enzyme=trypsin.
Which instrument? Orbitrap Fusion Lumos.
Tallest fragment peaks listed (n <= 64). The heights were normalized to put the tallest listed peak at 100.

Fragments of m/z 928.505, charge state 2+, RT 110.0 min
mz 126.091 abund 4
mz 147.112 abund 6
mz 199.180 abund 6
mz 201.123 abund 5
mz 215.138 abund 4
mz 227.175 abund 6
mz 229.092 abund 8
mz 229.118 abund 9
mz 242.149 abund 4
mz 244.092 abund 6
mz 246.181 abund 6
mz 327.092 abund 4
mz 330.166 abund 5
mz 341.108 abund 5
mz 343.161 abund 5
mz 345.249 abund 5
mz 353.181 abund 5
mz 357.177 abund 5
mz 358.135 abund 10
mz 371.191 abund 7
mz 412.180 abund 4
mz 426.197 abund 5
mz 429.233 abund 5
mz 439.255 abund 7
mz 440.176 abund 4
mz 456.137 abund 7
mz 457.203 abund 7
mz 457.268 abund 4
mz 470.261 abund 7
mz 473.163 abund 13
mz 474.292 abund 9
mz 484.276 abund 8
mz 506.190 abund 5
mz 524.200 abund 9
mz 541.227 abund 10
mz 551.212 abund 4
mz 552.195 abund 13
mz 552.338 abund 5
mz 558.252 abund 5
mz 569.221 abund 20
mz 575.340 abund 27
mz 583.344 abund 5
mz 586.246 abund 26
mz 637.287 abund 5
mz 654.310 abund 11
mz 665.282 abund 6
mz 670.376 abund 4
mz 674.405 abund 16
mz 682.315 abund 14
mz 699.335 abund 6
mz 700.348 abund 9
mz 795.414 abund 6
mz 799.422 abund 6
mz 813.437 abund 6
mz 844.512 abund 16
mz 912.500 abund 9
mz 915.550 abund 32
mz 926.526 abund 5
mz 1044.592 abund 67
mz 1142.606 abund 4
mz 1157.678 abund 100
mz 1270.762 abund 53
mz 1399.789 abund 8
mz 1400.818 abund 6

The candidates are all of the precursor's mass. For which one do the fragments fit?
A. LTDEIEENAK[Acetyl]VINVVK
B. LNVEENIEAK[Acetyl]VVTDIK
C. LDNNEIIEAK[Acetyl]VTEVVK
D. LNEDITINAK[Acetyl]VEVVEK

Best fit: C

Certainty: good, 90%
Identified fragments:
mz,ion
126.09,K(ac)-NH3 immonium
147.11,y1
199.18,int. II-CO
201.12,a2
227.18,int. II
229.09,int. NN
229.12,b2
242.15,int. AK[Acetyl]
244.09,int. NE
246.18,y2
330.17,int. VTE
343.16,b3
345.25,y3
353.18,int. EAK[Acetyl]-H2O
357.18,int. NEI
358.14,int. NNE
371.19,int. EAK[Acetyl]
429.23,int. VTEV
440.18,b4-NH3
457.20,b4
457.27,y4-NH3
470.26,int. NEII
473.16,int. DNNE
474.29,y4
484.28,int. IEAK[Acetyl]
558.25,a5
569.22,b5-NH3
575.34,y5
586.25,b5
674.41,y6
699.34,b6
844.51,y7
915.55,y8
1044.59,y9
1157.68,y10
1270.76,y11